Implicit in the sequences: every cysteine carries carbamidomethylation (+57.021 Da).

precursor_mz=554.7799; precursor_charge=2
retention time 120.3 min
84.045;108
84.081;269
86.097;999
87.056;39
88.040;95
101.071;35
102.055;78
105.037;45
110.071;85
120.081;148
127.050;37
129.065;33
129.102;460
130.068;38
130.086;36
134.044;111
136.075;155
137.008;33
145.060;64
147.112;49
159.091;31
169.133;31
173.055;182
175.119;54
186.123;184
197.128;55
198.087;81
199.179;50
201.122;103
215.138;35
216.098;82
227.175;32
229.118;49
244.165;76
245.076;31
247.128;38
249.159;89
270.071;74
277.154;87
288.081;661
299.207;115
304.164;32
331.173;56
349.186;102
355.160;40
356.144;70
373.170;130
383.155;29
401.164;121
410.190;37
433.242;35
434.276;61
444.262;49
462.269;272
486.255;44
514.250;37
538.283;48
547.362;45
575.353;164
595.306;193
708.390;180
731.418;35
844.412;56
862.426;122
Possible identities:
1. DGDILGKYLD, probability 0.50
2. DGDILGKYID, probability 0.50
I/L variants: identical fragment masses.
What each peak is (top candidate): 84.081 [imm K-NH3], 86.097 [imm L/I], 88.040 [a1], 134.044 [y1], 136.075 [imm Y], 145.060 [a2], 173.055 [b2], 186.123 [int. GK], 199.179 [int. IL-CO], 227.175 [int. IL], 229.118 [y2-H2O], 247.128 [y2], 249.159 [int. YL-CO], 270.071 [b3-H2O], 277.154 [int. YL], 288.081 [b3], 299.207 [int. LGK], 349.186 [int. GKY], 373.170 [a4], 383.155 [b4-H2O], 401.164 [b4], 410.190 [y3], 462.269 [int. LGKY], 486.255 [a5], 514.250 [b5], 538.283 [y4], 595.306 [y5], 708.390 [y6], 844.412 [b8-H2O], 862.426 [b8]

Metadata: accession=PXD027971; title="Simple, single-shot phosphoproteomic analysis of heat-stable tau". The study covers Macaca mulatta and Rattus norvegicus. Recorded for this sample: material: dorsolateral prefrontal cortex; time: 28.6 years of age; age group: aged; extract: heat-stable fraction, total lysate (unenriched). Digestion was done with trypsin. The mass spectrometer used for acquisition was Q Exactive.